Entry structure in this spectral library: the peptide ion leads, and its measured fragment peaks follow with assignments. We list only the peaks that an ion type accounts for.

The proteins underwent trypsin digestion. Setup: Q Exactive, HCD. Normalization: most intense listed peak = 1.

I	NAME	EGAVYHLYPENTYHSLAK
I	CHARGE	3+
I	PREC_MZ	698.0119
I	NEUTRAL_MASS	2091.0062
#M/Z	rel. int.	label
147.113	0.626	y1
187.071	0.386	b2
199.108	0.261	internal PE-28
200.139	0.266	y2-18
218.150	0.387	y2
223.155	0.271	internal HL-28
227.102	0.402	internal PE
228.134	0.262	internal GAV
237.123	1.000	internal TY-28
251.150	0.480	internal HL
258.108	0.430	b3
265.118	0.415	internal TY
301.129	0.689	internal YH
339.166	0.354	b4-18
341.146	0.309	internal PEN
414.214	0.615	internal YHL
418.266	0.505	y4
555.325	0.602	y5
580.291	0.462	y10^2
639.288	0.609	b6-18
718.389	0.387	y6
752.372	0.762	b7-18
770.384	0.337	b7
819.435	0.311	y7
915.435	0.908	b8-18
1159.573	0.627	y10
1322.638	0.257	y11
ID confidence: 99%